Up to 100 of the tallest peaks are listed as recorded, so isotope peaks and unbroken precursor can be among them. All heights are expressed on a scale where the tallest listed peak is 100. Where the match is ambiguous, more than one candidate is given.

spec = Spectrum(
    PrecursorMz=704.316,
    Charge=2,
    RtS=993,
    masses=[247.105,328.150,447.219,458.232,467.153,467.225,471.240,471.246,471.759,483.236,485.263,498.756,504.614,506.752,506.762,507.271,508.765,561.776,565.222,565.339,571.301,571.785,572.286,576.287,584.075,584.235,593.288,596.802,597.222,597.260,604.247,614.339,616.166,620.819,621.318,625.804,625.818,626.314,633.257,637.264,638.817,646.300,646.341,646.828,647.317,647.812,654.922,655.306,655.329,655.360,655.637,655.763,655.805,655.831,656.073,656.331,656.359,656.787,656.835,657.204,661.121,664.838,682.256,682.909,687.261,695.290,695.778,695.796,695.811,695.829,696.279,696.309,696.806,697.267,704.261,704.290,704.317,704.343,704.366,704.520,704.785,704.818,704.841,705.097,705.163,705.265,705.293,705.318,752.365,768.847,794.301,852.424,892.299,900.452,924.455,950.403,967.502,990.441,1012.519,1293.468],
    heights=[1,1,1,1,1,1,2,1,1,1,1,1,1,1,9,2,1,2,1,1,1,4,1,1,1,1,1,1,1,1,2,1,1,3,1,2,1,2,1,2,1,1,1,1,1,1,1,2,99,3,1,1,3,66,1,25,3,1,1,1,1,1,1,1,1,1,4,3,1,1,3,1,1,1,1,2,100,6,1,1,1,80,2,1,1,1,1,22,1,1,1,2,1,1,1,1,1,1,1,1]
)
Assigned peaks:
458.23  y4+
614.34  y5+
471.25  y8++
1012.52  y9+
506.76  y9++
620.82  y11++
467.15  b4+
794.30  b7+
950.40  b8+
924.46  y8-NH3+
696.31  b7-H3PO4+
852.42  b8-H3PO4+
655.33  precursor-H3PO4++
695.81  precursor-NH3++
704.32  precursor++
328.15  int. PTE
621.32  y11++ 13C
Peptide: S[+79.9663]VEAPTERPGER, probable, 90%
Formula: C54H91N18O24P
Theoretical neutral mass: 1406.6191 Da
Share of listed intensity explained: 43%
Cleavages seen: 5 of 11
Organism: Homo sapiens
Precursor neutral mass: 1406.617 Da
Stretches of unproven order: V2-E3, P5-E7, P9-R12

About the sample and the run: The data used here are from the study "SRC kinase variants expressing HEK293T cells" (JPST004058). Species sampled: Homo sapiens. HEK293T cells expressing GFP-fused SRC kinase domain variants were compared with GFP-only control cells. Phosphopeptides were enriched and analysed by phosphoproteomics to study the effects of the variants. Recorded for this sample: strain: HEK293T; material: cell lysate; extract: TiO2 phosphopeptide enrichment. Proteolytic enzyme: trypsin.